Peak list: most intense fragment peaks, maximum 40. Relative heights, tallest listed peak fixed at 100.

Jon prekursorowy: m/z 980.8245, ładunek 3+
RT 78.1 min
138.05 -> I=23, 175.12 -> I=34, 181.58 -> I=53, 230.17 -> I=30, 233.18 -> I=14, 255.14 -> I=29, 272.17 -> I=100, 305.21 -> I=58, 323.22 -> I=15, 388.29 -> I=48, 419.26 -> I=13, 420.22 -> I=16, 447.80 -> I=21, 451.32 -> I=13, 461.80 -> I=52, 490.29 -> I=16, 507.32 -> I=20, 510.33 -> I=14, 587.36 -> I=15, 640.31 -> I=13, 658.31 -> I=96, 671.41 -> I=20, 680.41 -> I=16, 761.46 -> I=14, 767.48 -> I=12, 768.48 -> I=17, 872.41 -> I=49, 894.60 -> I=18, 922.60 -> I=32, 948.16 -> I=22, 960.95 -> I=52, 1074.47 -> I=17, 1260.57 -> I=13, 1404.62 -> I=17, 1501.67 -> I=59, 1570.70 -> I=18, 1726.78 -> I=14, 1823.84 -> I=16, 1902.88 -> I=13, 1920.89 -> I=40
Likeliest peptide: (tmtpro)-GGAK(tmtpro)PPGVS(ph)PGSSVSDVDQEEPR (99%)
Chemical formula: C109[13C]14H201N30[15N]4O46P
Share of listed intensity explained: 72%
Protein's organism: Homo sapiens
Measured neutral mass: 2939.452 Da
Peak labels:
138.05 -> I=23 "unassigned", 175.12 -> I=34 "y1", 181.58 -> I=53 "unassigned", 230.17 -> I=30 "unassigned", 233.18 -> I=14 "unassigned", 255.14 -> I=29 "y2-NH3", 272.17 -> I=100 "y2", 305.21 -> I=58 "tag ion", 323.22 -> I=15 "unassigned", 388.29 -> I=48 "unassigned", 419.26 -> I=13 "b2", 420.22 -> I=16 "unassigned", 447.80 -> I=21 "unassigned", 451.32 -> I=13 "unassigned", 461.80 -> I=52 "b4++", 490.29 -> I=16 "b3", 507.32 -> I=20 "unassigned", 510.33 -> I=14 "b5++", 587.36 -> I=15 "b7++", 640.31 -> I=13 "y5-H2O", 658.31 -> I=96 "y5", 671.41 -> I=20 "b9-H3PO4++", 680.41 -> I=16 "unassigned", 761.46 -> I=14 "unassigned", 767.48 -> I=12 "unassigned", 768.48 -> I=17 "unassigned", 872.41 -> I=49 "y7", 894.60 -> I=18 "a4", 922.60 -> I=32 "b4", 948.16 -> I=22 "precursor-H3PO4+++", 960.95 -> I=52 "y19-H3PO4++", 1074.47 -> I=17 "y9", 1260.57 -> I=13 "y11", 1404.62 -> I=17 "y13", 1501.67 -> I=59 "y14", 1570.70 -> I=18 "y15-H3PO4", 1726.78 -> I=14 "y17-H3PO4", 1823.84 -> I=16 "y18-H3PO4", 1902.88 -> I=13 "unassigned", 1920.89 -> I=40 "y19-H3PO4"

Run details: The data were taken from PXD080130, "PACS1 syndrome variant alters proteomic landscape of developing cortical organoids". The sample originates from Homo sapiens. Experimental condition: material: cortical organoids. Digestion was done with trypsin. Spectra were acquired by HCD fragmentation; the instrument was Orbitrap Fusion Lumos.